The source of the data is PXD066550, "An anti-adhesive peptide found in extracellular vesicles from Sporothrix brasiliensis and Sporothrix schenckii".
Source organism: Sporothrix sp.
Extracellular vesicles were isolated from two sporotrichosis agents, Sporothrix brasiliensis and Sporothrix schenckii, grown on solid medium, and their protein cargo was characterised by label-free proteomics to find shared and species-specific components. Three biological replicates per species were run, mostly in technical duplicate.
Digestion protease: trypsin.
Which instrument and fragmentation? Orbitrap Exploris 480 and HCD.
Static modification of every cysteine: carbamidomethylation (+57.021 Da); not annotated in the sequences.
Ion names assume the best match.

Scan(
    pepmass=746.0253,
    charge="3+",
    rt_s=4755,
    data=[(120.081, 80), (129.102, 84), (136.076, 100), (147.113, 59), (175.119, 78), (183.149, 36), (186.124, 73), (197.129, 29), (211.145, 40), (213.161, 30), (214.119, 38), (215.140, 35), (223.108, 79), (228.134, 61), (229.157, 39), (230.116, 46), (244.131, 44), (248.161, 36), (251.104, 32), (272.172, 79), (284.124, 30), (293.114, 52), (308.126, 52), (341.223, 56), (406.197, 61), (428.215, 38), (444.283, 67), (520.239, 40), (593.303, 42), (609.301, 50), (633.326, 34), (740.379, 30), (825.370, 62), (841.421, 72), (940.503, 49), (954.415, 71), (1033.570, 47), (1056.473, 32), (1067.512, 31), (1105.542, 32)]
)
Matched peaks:
- 175.119: y(1) +R
- 609.301: y(5)
- 825.370: y(7) +SE
- 954.415: y(8) +E
- 1067.512: y(9) +L
- 214.119: b(2) +NV
- 1056.473: b(9)
- 520.239: b(9)-NH3²⁺
- 186.124: a(2)
- 136.076: immonium Y
Peptide: NVIQHTTDM[+15.9949]LLESEGYVDR 0.90
Formula: C94H150N26O35S
Calculated mass: 2235.0478 Da
Explained intensity: 28%
Bonds covered: 7 of 18
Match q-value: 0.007
Precursor neutral mass: 2235.054 Da
Stretches of unproven order: N1-V2, I3-M9, S13-E14, G15-D18